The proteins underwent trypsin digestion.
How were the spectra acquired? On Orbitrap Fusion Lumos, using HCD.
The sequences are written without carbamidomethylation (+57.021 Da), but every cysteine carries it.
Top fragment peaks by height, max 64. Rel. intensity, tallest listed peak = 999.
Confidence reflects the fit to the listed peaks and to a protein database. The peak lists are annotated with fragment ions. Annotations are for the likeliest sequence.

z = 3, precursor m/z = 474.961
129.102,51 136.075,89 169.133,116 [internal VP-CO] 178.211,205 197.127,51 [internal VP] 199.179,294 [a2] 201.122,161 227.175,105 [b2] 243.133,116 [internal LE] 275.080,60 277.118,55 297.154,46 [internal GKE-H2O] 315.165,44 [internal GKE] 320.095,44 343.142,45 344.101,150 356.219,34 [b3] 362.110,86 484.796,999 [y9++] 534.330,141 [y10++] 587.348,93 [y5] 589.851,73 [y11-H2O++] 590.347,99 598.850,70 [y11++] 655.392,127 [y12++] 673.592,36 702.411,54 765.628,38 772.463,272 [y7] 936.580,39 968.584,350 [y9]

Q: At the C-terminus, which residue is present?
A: Arginine (R).

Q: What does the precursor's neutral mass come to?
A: In daltons, 1421.861, from (m/z − 1.00728) × 3.

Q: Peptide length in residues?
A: Peptide length = 13 residues.

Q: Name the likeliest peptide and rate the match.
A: ILEVPVGKELLGR
Est. probability: 0.99

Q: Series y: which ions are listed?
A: y5, y7, y9, y10, y11 and y12.